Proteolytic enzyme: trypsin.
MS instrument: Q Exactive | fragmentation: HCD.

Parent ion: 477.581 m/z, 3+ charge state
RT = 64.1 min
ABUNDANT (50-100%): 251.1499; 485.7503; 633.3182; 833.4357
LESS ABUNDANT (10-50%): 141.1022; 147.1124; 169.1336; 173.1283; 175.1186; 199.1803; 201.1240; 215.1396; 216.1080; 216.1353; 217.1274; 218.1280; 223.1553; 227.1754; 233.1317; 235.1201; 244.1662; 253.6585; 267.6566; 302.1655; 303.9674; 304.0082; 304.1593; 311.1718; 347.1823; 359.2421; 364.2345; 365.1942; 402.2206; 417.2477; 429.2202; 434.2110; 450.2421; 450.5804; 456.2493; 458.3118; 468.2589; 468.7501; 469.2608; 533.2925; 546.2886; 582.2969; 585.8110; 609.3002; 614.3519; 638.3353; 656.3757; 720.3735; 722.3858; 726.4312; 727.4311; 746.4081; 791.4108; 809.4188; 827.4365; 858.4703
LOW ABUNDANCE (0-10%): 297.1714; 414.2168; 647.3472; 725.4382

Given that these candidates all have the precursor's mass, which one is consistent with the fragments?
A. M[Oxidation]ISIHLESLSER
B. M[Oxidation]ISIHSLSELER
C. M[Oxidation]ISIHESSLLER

B. Matched b and y ions stand at 5 for A, 9 for B and 6 for C.

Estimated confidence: 99%
Assignments:
| m/z | ion |
|---|---|
| 175.1186 | y1 |
| 233.1317 | a2 |
| 304.1593 | y2 |
| 365.1942 | y6-17^2+ |
| 417.2477 | y3 |
| 456.2493 | precursor-64^3+ |
| 485.7503 | y8^2+ |
| 533.2925 | y9-18^2+ |
| 546.2886 | y4 |
| 585.8110 | y10^2+ |
| 633.3182 | y5 |
| 746.4081 | y6 |
| 833.4357 | y7 |